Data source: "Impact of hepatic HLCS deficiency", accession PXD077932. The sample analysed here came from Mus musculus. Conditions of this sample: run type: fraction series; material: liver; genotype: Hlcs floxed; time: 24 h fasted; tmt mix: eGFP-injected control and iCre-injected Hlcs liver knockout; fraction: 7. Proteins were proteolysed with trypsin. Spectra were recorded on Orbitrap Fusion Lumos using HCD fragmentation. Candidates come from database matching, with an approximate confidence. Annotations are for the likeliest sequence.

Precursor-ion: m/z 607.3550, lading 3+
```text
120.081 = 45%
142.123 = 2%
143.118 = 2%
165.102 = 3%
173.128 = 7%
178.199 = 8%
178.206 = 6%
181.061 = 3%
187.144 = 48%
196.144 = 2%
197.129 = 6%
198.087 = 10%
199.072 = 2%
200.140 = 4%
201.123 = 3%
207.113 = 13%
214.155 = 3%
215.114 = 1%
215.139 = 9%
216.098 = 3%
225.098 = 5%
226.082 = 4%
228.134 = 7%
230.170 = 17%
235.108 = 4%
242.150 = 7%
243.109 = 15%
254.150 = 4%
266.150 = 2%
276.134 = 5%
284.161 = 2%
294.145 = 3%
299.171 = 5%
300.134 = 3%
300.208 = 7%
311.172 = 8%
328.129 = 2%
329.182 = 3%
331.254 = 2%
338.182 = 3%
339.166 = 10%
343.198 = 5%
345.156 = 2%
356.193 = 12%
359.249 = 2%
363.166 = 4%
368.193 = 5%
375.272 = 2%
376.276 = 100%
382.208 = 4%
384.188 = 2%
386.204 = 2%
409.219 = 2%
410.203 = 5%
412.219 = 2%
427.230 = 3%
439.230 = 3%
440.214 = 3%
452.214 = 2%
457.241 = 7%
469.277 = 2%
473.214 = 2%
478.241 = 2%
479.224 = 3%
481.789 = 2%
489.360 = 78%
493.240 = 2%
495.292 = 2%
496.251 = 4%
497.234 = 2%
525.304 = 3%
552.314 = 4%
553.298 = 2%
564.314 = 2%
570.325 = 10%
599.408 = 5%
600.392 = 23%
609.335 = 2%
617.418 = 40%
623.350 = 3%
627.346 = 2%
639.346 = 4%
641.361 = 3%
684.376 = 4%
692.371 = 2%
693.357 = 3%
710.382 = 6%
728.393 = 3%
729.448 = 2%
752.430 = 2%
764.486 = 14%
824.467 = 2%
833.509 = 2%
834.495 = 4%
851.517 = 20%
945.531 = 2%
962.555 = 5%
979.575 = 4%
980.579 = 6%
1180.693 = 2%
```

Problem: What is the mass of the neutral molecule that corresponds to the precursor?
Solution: The calculation (m/z − 1.00728) × 3 returns 1819.043 Da.

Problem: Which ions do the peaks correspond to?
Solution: 120.081 is Imm-F; 173.128 is internal SI-CO; 187.144 is a2; 197.129 is b2-H2O; 198.087 is internal QS-H2O; 200.140 is internal NL-CO; 201.123 is internal SI; 207.113 is internal SF-CO; 214.155 is internal IQ-CO; 215.114 is internal QN-CO; 215.139 is b2; 216.098 is internal QS; 228.134 is internal NL; 230.170 is tag ion; 235.108 is internal SF; 242.150 is internal IQ; 243.109 is internal QN; 276.134 is internal FQ; 299.171 is internal NLA; 311.172 is internal SIQ-H2O; 329.182 is internal SIQ; 343.198 is b3; 345.156 is internal QSF-H2O; 356.193 is internal IQN; 359.249 is y1-NH3; 363.166 is internal QSF; 376.276 is y1; 386.204 is internal NLAS; 427.230 is internal QNLA; 439.230 is b4-H2O; 440.214 is b4-NH3; 457.241 is b4; 469.277 is internal IQNL; 489.360 is y2; 552.314 is b5-H2O; 553.298 is b5-NH3; 570.325 is b5; 599.408 is y3-H2O; 600.392 is y3-NH3; 617.418 is y3; 623.350 is b6-H2O; 641.361 is b6; 710.382 is b7-H2O; 728.393 is b7; 764.486 is y4; 833.509 is y5-H2O; 834.495 is y5-NH3; 851.517 is y5; 962.555 is y6-NH3; 979.575 is y6

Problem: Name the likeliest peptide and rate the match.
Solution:
* TIQNLASIQSFQIK(tmt) - 99%

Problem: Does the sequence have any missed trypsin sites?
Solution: The peptide contains none.

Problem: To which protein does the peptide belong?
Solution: Glycine N-acyltransferase (Glyat, Q91XE0), residues 114 to 127.

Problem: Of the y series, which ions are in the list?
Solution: y1, y2, y3, y4, y5 and y6.